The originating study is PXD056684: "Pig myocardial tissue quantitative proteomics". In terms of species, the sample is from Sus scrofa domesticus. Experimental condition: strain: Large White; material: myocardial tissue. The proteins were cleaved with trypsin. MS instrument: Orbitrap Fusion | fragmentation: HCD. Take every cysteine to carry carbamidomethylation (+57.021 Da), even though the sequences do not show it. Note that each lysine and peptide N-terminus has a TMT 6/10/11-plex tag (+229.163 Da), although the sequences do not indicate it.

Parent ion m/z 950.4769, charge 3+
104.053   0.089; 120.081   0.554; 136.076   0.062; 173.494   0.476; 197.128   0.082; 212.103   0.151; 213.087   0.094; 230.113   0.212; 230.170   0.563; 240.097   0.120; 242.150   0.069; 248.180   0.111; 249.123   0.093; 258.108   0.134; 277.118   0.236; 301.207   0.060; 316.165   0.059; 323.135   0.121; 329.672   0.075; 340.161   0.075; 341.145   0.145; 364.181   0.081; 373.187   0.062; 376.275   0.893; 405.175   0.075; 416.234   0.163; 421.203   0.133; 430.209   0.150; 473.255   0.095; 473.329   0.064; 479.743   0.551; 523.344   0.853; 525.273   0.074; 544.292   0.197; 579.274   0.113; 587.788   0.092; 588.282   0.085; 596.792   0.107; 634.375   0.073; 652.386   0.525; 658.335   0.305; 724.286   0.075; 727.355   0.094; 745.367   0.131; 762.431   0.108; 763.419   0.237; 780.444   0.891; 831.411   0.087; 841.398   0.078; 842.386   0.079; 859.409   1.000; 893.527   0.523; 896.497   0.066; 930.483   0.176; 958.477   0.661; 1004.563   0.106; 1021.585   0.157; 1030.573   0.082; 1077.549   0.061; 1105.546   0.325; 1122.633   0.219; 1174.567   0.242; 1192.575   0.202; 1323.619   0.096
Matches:
- ADGANSNVFSMFEQTQIQEFK [0.99]
Modifications: only the fixed ones
Molecular formula: C120[13C]8H195N29[15N]2O40S
Theoretical neutral mass: 2848.4107 Da
Error: -0.7 ppm
Matched intensity: 78%
Organism: Sus scrofa
Order taken from the database: F12-Q14
What each peak is:
| m/z | ion |
|---|---|
| 104.053 | immonium M |
| 120.081 | immonium F |
| 212.103 | internal QT-H2O |
| 230.113 | internal QT |
| 230.170 | cleaved tag |
| 240.097 | internal EQ-H2O |
| 242.150 | internal QI |
| 249.123 | internal FE-CO |
| 258.108 | internal EQ |
| 277.118 | internal FE |
| 301.207 | b1 |
| 376.275 | y1 |
| 405.175 | internal FEQ |
| 416.234 | b2 |
| 473.255 | b3 |
| 523.344 | y2 |
| 544.292 | b4 |
| 634.375 | y3-H2O |
| 652.386 | y3 |
| 658.335 | b5 |
| 727.355 | b6-H2O |
| 745.367 | b6 |
| 762.431 | y4-H2O |
| 763.419 | y4-NH3 |
| 780.444 | y4 |
| 831.411 | a7 |
| 841.398 | b7-H2O |
| 842.386 | b7-NH3 |
| 859.409 | b7 |
| 893.527 | y5 |
| 930.483 | a8 |
| 958.477 | b8 |
| 1004.563 | y6-NH3 |
| 1021.585 | y6 |
| 1077.549 | a9 |
| 1105.546 | b9 |
| 1122.633 | y7 |
| 1174.567 | b10-H2O |
| 1192.575 | b10 |
| 1323.619 | b11 |